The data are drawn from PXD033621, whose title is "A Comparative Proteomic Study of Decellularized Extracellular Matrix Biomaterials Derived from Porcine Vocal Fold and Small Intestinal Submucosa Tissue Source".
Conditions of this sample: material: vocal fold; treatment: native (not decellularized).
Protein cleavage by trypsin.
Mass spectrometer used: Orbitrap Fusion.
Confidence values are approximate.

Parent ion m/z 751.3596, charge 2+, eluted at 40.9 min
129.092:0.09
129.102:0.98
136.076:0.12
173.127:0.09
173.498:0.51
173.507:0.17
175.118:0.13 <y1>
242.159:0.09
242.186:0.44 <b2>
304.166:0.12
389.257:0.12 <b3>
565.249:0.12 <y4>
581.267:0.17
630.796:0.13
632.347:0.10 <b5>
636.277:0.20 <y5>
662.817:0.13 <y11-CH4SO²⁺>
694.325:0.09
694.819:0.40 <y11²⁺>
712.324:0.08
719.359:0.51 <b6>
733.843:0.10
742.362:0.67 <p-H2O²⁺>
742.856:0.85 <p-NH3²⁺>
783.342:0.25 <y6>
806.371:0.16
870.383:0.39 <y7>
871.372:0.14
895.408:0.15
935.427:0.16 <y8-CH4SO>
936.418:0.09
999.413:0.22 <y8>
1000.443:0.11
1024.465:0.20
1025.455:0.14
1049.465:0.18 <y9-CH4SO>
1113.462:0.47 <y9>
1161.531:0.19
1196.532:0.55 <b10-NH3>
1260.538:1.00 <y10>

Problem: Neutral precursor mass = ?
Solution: By the relation M = (m/z − 1.00728) × 2, M is 1500.705 Da.

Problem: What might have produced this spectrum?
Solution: LKFNESFAEM(ox)NR
Match probability: 99%
Competing matches: none